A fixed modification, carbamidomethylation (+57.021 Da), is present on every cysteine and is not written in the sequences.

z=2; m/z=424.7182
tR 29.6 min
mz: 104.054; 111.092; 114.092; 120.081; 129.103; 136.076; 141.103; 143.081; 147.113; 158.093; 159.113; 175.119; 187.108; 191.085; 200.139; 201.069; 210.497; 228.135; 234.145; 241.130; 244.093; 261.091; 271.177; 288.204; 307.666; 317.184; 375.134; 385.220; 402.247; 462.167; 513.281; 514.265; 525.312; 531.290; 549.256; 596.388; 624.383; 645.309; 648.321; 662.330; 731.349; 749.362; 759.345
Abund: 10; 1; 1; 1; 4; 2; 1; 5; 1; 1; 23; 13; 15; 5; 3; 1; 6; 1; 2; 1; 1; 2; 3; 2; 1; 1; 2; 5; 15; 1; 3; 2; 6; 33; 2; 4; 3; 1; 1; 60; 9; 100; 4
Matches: {"VSMENIR": 0.99}
Molecular formula: C34H61N11O12S; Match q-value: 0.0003; Protein's organism: Clostridioides difficile; Precursor neutral mass: 847.422 Da; Order not fixed by the main ion series: none
Fragment assignments:
ion	m/z
y6	749.362
y5	662.330
y4	531.290
a2	159.113
y3	402.247
b2	187.108
y1	175.119
imm M	104.054
y6-H2O	731.349
y3-NH3	385.220
y4-H2O	513.281
y2-NH3	271.177
internal NI-CO	200.139
internal ME	261.091
internal MEN	375.134
y4-NH3	514.265
y2	288.204
y1-NH3	158.093
y5-NH3	645.309
internal EN	244.093
internal NI	228.135
internal SMEN	462.167

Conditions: The material is from Clostridioides difficile 630. Conditions of this sample: strain: 630; material: spores; extract: total spore proteins, urea 8 M. The protein sample was treated with trypsin for digestion. Instrument used: Q Exactive HF. Fragmentation used: HCD.